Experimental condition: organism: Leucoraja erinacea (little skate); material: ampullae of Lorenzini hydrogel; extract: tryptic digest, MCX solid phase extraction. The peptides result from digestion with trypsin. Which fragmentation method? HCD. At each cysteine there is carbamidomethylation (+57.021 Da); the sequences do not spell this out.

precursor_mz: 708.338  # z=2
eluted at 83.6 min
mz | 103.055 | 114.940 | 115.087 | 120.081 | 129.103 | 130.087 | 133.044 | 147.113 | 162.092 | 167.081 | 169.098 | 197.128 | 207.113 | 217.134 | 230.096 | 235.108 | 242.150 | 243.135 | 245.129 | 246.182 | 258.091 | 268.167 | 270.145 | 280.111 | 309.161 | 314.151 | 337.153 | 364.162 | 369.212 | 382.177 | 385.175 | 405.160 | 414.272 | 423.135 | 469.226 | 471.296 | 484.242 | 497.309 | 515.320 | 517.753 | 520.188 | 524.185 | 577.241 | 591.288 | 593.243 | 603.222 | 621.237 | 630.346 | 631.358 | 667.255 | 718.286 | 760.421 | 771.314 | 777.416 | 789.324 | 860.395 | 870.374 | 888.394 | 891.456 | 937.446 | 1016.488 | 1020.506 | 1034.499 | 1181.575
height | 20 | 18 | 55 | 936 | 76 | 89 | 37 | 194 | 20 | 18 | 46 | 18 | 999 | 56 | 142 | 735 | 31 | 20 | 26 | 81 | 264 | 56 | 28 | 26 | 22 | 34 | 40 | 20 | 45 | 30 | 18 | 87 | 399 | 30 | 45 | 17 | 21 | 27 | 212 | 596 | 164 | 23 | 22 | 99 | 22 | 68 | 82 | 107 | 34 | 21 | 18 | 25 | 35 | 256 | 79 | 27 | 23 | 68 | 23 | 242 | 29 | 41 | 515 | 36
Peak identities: y1 +K at 147.113; y2 +V at 246.182; y4 +PA at 414.272; y5 +T at 515.320; y6 +D at 630.346; y7 +F at 777.416; y8 +C at 937.446; y8^2 at 469.226; y9 +P at 1034.499; y9^2 at 517.753; y10 +F at 1181.575; y10^2 at 591.288; b2 +SF at 235.108; b3 +F at 382.177; y1-H2O at 129.103; y1-NH3 at 130.087; y5-H2O at 497.309; y9-H2O at 1016.488; b3-H2O at 364.162; a2 at 207.113; internal PA at 169.098; internal FP-CO at 217.134; internal PC-CO at 230.096; internal FP at 245.129; internal PC at 258.091; internal PAV at 268.167; internal TPA at 270.145; internal TPAV at 369.212; internal DTPA at 385.175; internal FPC at 405.160; internal CFD at 423.135; internal PCFD at 520.188; internal CFDT at 524.185; internal PCFDT at 621.237; internal PCFDTP at 718.286; immonium F at 120.081; immonium C(cam) at 133.044
Peptide matches:
* SFFPCFDTPAVK (almost certain, 99%)
PTMs: only the fixed ones
Calculated mass: 1414.6591 Da
Cleavages seen: 9 of 11
Measured neutral mass: 1414.661 Da